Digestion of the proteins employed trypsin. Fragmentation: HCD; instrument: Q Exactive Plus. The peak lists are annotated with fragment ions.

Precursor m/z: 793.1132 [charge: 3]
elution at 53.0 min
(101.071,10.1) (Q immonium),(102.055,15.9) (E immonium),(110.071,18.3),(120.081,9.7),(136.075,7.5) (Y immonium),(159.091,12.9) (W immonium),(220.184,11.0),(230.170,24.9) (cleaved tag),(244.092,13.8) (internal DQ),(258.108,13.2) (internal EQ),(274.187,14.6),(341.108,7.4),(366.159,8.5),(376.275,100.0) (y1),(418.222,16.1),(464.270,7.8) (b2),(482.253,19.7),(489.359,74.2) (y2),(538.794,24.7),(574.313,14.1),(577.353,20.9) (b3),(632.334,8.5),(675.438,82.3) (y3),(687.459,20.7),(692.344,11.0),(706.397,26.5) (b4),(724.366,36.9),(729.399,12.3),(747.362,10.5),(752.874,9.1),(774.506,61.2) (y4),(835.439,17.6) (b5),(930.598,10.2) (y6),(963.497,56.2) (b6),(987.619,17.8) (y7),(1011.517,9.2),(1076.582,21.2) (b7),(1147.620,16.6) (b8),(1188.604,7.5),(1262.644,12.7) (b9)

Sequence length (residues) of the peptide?
It has 17 residues.

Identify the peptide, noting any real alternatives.
[TMT6plex]-AYIEEQLADQGGVVWLK[TMT6plex]
Chance of being right: 99%

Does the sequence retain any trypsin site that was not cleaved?
None present.

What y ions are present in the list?
y1, y2, y3, y4, y6 and y7.

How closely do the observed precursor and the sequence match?
Compared with the calculated m/z (793.1104), the error amounts to +3.5 ppm.